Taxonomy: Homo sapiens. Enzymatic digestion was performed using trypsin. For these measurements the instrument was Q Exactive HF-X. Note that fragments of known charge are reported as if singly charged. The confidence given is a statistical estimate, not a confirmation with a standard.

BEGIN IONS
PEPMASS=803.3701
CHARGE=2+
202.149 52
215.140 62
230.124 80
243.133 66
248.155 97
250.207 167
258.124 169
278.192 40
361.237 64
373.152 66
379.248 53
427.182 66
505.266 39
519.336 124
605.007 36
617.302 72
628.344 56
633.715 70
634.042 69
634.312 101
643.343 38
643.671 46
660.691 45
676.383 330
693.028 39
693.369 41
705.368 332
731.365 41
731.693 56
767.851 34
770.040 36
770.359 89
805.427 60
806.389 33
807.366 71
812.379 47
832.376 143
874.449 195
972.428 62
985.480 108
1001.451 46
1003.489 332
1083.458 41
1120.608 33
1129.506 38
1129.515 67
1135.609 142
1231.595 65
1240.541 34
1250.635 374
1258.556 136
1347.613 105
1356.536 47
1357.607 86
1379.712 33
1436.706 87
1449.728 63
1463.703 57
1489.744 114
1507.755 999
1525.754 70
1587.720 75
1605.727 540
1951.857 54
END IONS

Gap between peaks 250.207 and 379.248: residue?
Taking the difference yields 129.041, in agreement with glutamate (E), residue mass 129.043.

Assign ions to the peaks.
y2 +VK[Label:2H(4)] (250.207); y3 +E (379.248); y6 +PAE (676.383); y7 +E (805.427); y8 +S[Phospho] (972.428); y10++ +K[Label:2H(4)]E (617.302); y12++ +WD (767.851); b2 +AW (258.124); b3 +D (373.152); b4 +K[Label:2H(4)] (505.266); b5 +E (634.312); b11 (1356.536); y3-H2O (361.237); y8-H3PO4 (874.449); y9-H3PO4 (1003.489); y9-H2O (1083.458); y10-H3PO4 (1135.609); y11-H3PO4 (1250.635); y12-H3PO4 (1436.706); b7-H3PO4 (832.376); b10-H3PO4 (1129.506); b11-H3PO4 (1258.556); b12-H3PO4 (1357.607); parent (1605.727); internal DK[Label:2H(4)] (248.155); internal EPAE (427.182)

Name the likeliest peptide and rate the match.
AWDK[Label:2H(4)]ES[Phospho]EPAEEVK[Label:2H(4)] (very high)